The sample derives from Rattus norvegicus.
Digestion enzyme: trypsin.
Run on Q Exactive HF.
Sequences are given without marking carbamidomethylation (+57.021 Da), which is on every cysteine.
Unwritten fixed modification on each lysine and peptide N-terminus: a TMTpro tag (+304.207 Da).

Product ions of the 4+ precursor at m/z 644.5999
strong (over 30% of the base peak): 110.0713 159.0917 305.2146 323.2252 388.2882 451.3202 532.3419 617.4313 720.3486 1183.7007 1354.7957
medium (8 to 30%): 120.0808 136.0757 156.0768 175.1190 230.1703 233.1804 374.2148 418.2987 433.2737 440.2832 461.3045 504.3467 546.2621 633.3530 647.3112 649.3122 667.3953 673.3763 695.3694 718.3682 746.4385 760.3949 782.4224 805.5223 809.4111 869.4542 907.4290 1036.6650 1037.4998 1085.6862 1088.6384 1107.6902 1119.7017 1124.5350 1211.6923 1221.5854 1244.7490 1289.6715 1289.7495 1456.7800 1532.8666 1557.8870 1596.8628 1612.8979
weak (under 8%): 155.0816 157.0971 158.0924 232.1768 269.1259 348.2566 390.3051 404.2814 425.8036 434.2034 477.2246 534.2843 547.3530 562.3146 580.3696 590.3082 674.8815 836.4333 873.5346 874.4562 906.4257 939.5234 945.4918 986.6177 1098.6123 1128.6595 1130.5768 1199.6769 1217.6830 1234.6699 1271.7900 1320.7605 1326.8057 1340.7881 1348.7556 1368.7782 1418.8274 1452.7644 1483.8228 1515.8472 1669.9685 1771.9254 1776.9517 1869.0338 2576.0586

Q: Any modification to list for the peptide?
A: Negative.

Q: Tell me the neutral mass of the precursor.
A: 2574.370 Da, the result of (m/z minus 1.00728) times 4.

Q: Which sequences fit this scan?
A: QFDNLKPSGGYITGDQAR [99%]

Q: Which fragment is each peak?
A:
120.0808: F immonium
136.0757: Y immonium
158.0924: y1-NH3
175.1190: y1
305.2146: cleaved tag
374.2148: y3
433.2737: b1
546.2621: y5
647.3112: y6
695.3694: b3
760.3949: y7
809.4111: b4
906.4257: y8-NH3
1037.4998: y10
1124.5350: y11
1221.5854: y12
1326.8057: a6
1354.7957: b6